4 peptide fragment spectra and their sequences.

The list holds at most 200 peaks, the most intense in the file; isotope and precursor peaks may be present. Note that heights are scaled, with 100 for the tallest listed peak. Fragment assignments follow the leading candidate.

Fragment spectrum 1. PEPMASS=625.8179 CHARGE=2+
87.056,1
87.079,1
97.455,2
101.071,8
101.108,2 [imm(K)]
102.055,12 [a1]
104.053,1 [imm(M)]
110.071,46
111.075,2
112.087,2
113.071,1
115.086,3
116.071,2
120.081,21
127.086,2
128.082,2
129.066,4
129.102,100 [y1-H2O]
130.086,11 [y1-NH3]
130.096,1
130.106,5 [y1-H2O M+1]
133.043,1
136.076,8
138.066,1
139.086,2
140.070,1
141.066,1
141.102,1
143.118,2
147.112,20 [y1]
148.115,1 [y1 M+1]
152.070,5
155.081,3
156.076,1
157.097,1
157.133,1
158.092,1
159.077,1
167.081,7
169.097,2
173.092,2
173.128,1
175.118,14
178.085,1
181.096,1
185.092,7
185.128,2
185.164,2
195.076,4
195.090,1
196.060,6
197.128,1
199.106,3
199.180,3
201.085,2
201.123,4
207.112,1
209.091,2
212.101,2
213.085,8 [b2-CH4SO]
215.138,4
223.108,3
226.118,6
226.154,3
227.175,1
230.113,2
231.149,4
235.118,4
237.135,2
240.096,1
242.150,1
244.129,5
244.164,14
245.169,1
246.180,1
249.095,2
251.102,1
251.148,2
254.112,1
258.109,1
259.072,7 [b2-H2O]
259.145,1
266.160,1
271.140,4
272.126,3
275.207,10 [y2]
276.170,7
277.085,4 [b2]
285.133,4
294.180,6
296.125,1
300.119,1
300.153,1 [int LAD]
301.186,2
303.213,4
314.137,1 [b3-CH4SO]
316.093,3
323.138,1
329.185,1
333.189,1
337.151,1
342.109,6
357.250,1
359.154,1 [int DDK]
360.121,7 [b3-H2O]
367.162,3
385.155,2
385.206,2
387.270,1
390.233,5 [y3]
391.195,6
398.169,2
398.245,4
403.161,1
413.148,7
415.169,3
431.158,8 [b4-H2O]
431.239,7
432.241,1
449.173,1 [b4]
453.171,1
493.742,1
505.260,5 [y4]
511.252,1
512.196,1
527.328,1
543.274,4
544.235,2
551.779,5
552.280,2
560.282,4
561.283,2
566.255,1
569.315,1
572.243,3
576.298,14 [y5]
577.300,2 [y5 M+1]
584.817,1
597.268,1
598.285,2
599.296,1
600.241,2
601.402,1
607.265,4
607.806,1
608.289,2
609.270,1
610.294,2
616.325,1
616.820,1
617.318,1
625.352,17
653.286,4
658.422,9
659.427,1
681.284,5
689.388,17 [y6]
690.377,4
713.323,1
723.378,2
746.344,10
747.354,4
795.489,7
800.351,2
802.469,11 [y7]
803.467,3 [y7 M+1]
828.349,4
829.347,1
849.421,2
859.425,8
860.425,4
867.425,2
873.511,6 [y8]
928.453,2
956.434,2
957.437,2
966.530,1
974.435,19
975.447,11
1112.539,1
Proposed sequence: EM[Oxidation]TALLADDKK (99%)
Mass error: -0.9 ppm
Cleavages seen: 9 of 10
Source protein: Translocon-associated protein subunit gamma (5569181, Q1HRN7)
Observed mass: 1249.621 Da

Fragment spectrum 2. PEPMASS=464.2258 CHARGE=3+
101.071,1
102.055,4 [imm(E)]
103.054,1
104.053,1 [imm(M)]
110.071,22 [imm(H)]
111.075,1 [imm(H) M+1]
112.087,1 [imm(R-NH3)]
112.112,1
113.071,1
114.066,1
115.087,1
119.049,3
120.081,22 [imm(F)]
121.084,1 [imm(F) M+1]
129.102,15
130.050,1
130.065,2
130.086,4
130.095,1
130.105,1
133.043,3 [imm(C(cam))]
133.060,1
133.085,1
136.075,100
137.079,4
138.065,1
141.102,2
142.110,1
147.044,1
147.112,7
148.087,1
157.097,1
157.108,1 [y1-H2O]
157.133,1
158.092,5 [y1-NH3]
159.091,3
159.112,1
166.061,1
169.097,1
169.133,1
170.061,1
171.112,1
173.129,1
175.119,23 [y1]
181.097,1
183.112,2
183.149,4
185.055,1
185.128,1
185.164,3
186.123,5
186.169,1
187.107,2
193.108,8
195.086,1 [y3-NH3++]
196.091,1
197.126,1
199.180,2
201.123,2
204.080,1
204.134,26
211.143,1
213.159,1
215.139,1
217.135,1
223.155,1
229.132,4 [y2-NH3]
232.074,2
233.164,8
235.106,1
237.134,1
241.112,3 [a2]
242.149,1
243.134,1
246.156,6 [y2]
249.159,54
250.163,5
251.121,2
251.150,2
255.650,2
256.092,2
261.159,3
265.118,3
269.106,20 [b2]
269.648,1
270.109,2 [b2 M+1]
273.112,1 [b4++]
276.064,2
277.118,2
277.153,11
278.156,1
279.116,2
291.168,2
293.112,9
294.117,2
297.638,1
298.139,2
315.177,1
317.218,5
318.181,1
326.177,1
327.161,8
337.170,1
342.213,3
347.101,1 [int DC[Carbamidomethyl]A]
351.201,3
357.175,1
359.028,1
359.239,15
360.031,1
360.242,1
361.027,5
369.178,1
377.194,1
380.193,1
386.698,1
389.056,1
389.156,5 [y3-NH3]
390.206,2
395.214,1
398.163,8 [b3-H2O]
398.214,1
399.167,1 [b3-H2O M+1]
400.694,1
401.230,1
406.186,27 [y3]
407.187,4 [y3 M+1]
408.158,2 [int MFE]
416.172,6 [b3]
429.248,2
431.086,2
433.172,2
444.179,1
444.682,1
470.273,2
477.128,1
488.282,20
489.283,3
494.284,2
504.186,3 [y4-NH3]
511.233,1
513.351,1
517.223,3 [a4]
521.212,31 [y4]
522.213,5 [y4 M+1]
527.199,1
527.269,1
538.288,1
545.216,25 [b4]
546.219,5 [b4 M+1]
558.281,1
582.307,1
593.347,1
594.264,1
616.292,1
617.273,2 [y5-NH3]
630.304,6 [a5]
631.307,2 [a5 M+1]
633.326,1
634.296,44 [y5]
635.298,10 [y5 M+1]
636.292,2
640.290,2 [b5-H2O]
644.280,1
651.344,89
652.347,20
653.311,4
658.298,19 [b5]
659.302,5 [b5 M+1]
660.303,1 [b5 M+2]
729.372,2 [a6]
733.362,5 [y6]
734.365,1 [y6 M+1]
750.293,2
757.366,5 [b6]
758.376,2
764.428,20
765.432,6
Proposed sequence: HMFELVLDC[Carbamidomethyl]AR (99%)
Mass error: +1.6 ppm
Cleavages seen: 9 of 10
Observed mass: 1389.656 Da

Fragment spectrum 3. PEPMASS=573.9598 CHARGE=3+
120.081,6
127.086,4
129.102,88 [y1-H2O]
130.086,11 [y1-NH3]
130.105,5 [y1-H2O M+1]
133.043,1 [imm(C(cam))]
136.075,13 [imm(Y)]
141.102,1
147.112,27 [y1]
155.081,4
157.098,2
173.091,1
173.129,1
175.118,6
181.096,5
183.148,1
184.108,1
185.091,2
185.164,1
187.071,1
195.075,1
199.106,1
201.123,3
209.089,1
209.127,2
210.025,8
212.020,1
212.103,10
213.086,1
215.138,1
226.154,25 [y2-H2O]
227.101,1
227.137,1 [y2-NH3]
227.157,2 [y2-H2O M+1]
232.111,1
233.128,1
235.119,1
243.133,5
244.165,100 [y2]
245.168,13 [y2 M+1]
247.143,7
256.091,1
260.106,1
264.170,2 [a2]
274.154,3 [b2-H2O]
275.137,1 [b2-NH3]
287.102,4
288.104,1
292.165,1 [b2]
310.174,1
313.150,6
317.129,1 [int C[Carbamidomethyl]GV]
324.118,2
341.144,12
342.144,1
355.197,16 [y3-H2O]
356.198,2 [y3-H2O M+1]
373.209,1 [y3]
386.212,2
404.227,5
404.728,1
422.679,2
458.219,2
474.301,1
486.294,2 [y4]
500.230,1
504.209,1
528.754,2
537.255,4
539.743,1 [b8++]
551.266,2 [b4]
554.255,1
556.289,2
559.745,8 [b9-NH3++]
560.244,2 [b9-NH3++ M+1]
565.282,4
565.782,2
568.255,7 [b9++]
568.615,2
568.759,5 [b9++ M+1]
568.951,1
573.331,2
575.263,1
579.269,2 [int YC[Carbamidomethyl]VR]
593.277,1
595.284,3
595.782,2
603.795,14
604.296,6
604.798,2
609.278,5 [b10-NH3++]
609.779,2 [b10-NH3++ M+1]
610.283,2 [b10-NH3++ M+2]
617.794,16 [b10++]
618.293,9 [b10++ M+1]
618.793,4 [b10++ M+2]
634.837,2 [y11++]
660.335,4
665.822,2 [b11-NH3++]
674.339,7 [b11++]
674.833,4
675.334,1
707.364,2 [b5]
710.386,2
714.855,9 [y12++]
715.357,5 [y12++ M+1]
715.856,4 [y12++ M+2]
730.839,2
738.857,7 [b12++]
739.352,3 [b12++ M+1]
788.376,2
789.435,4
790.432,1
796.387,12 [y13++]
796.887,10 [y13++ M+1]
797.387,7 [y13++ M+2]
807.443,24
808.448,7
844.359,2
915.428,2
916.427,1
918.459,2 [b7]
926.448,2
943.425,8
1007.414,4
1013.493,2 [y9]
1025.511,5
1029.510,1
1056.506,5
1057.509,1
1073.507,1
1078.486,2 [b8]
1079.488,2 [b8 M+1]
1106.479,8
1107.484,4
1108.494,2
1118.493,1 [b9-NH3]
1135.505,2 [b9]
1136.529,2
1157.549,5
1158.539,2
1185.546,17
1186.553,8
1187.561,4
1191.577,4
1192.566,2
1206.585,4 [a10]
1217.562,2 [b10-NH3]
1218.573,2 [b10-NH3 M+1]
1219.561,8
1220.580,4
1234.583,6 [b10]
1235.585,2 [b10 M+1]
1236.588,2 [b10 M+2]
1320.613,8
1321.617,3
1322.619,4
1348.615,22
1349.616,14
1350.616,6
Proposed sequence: KYC[Carbamidomethyl]VRPNC[Carbamidomethyl]GVLEPK (99%)
Mass error: -1.2 ppm
Cleavages seen: 12 of 13
Observed mass: 1718.858 Da

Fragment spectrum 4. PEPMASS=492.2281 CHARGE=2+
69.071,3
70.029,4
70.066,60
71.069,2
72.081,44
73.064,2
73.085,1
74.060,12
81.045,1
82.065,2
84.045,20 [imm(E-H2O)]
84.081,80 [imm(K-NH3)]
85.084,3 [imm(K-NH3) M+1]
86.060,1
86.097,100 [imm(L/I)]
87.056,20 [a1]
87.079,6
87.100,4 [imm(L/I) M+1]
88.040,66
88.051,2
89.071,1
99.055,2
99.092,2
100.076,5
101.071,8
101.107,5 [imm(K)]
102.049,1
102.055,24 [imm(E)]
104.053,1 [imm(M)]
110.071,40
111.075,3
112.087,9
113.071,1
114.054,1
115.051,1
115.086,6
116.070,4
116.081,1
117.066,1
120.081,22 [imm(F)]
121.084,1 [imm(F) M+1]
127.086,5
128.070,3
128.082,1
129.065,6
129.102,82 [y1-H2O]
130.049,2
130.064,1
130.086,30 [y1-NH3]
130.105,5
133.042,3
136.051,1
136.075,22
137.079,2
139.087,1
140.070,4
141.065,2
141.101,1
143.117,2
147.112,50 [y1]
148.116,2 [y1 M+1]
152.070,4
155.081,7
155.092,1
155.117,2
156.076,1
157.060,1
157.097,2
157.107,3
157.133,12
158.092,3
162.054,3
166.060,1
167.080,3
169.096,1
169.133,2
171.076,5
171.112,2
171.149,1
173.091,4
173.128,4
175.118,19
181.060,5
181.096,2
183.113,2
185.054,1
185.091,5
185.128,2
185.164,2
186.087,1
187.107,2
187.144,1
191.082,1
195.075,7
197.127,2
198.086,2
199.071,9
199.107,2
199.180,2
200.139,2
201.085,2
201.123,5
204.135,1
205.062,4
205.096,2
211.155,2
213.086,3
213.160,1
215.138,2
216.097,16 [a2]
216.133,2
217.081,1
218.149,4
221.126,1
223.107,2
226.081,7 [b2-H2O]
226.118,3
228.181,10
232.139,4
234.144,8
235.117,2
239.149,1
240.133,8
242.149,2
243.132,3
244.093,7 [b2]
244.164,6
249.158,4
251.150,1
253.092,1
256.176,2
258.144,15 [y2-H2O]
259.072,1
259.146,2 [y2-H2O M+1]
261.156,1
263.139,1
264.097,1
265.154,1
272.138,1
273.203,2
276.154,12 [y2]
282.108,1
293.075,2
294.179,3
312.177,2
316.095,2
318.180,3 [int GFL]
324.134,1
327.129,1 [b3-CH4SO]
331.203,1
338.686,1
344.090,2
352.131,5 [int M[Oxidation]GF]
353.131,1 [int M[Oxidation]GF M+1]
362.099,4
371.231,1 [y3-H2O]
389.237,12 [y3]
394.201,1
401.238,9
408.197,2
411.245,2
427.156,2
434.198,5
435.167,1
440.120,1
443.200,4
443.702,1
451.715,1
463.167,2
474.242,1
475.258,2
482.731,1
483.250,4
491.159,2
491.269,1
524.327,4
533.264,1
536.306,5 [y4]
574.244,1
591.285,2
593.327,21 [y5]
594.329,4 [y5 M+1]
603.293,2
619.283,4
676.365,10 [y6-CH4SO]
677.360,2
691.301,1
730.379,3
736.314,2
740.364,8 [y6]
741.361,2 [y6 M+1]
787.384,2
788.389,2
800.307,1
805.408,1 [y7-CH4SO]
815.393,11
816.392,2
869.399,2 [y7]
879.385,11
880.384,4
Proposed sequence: NEM[Oxidation]GFLEK (99%)
Mass error: -1.4 ppm
Cleavages seen: 7 of 7
Observed mass: 982.442 Da

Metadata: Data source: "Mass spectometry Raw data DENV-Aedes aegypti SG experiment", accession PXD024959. Organisms in this study: Aedes aegypti and Dengue virus. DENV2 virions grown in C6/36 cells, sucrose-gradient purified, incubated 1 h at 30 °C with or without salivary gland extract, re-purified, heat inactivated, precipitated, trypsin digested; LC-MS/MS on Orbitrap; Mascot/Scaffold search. The peptides come from proteins digested with trypsin.